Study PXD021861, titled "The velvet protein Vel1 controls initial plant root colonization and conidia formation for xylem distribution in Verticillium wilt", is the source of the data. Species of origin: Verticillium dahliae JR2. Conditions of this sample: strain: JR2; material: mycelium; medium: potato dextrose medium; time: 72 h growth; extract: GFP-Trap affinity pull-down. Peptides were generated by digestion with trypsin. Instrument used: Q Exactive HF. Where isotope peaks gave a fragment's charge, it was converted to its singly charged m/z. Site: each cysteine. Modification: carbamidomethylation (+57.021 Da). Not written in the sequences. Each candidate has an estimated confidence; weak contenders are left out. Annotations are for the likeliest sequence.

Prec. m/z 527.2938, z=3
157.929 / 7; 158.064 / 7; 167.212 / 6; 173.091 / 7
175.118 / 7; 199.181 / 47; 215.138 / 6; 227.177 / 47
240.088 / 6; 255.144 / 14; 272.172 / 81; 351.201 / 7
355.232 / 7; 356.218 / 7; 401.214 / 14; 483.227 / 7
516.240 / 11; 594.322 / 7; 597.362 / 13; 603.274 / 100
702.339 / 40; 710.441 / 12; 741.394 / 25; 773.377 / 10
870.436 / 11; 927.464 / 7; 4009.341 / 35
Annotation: {"175.118": "y_1", "272.172": "y_2", "401.214": "y_3", "516.240": "y_4", "603.274": "y_5", "702.339": "y_6", "773.377": "y_7", "870.436": "y_8", "927.464": "y_9", "227.177": "b_2", "710.441": "b_7", "255.144": "y_2-NH3", "199.181": "a_2", "356.218": "internal LIE"}
Interpretation: ILLIEAGPAVSDEPR
How sure: 0.99
Modified residues: none
Molecular formula: C70H118N18O23
Monoisotopic mass: 1578.8617 Da
Matched intensity: 74%
Cleavages seen: 10 of 14
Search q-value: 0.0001
Observed mass: 1578.860 Da
Order not fixed by the main ion series: L3-A6